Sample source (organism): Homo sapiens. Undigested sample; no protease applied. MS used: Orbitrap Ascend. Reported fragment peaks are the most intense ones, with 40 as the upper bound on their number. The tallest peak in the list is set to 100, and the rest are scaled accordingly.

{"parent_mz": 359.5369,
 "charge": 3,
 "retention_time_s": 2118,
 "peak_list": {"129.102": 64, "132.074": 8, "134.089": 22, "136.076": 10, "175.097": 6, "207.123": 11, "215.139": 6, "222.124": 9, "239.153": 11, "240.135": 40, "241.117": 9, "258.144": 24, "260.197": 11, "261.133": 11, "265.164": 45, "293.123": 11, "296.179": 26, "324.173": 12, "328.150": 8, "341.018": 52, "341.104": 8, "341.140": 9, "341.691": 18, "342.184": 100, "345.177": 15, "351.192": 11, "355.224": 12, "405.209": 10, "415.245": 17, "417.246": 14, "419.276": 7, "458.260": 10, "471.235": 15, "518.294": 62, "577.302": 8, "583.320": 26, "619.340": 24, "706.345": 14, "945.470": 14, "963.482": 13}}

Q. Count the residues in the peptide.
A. 9 residues.

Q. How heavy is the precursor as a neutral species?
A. With 1.00728 as the proton mass, (m/z − 1.00728) × 3 = 1075.589 Da.

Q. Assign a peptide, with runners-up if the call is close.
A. KESLTTREI [99%]

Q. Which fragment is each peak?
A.
- y4, 518.294
- b2-H2O, 240.135
- y5, 619.340
- b2, 258.144
- b3, 345.177
- y3, 417.246
- b4, 458.260
- b2-NH3, 241.117
- b3-NH3, 328.150

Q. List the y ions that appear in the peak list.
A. y3, y4 and y5.

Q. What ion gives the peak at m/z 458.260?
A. Identity of m/z 458.260: b4 - the first 4 residues (KESL), charge 1+.

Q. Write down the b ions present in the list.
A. b2, b3 and b4.